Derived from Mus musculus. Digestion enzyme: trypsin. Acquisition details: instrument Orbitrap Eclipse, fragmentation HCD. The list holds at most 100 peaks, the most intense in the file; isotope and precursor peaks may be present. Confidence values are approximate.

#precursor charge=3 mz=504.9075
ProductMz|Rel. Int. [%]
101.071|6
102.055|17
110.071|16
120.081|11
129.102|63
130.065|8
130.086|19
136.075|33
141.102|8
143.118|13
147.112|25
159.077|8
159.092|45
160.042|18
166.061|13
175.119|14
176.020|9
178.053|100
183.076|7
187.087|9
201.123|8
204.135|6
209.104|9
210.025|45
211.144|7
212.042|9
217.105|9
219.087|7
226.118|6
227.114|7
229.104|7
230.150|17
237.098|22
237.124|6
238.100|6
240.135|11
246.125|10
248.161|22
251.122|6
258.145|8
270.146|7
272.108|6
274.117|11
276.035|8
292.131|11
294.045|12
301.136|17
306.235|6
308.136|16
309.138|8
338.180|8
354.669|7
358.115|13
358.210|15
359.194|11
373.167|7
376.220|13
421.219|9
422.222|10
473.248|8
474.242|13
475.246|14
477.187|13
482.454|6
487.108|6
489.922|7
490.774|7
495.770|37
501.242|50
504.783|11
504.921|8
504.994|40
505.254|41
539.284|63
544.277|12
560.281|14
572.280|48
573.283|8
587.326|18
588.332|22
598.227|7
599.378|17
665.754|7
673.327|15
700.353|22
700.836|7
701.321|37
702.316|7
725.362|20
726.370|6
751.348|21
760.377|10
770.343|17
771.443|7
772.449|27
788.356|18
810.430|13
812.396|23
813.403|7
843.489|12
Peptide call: SRAE[+57.0215]AESWYQTK
Conf.: toss-up, 40%
Close rivals: [+57.0215]-SRAEAESWYQTK (long shot, 25%)
Measured neutral mass: 1511.701 Da
Peak assignments for the first candidate: 101.071: immonium Q; 102.055: immonium E; 129.102: y1-H2O; 130.086: y1-NH3; 136.075: immonium Y; 147.112: y1; 159.092: immonium W; 227.114: b2-NH3; 230.150: y2-H2O; 248.161: y2; 251.122: b4++; 270.146: y4++; 354.669: y5-NH3++; 358.210: y3-H2O; 359.194: y3-NH3; 376.220: y3; 473.248: a4; 501.242: b4; 539.284: y4; 572.280: b5; 573.283: b5 13C; 673.327: a6; 701.321: b6; 725.362: y5; 726.370: y5 13C; 770.343: b7-H2O; 788.356: b7; 812.396: y6; 813.403: y6 13C